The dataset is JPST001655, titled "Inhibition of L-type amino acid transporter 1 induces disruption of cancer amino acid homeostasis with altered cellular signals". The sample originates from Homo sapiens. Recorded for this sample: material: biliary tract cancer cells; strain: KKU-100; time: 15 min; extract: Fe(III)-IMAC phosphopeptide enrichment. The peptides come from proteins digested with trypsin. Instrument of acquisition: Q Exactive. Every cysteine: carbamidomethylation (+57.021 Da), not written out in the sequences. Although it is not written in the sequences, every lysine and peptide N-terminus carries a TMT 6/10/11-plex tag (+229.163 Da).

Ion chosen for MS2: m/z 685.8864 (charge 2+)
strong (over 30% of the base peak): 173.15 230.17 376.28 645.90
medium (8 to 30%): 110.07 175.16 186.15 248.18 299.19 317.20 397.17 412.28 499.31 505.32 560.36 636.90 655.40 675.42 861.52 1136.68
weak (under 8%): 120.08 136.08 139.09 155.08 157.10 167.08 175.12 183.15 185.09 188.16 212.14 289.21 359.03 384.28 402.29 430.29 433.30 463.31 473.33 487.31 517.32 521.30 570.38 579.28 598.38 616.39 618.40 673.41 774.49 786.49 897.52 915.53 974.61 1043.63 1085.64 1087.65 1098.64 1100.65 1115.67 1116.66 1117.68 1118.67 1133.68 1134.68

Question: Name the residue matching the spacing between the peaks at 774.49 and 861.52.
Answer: For a gap of 87.03, the match is serine (S), with residue mass 87.03.

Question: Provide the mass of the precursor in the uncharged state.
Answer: 1369.758 Da [(m/z − 1.00728) × 2].

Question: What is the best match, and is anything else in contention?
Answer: S(+79.97)LSVGLEK
Confidence: confident
Also possible: none close

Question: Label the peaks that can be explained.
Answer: y1 (376.28); y2 (505.32); y3 (618.40); y4 (675.42); y5 (774.49); y6 (861.52); y7 (974.61); b1 (397.17); y2-H2O (487.31); b2-H3PO4 (412.28); b3-H3PO4 (499.31); b3-H2O (579.28); b4-H3PO4 (598.38); b5-H3PO4 (655.40); b7-H3PO4 (897.52); prec-H3PO4++ (636.90); cleaved tag (230.17)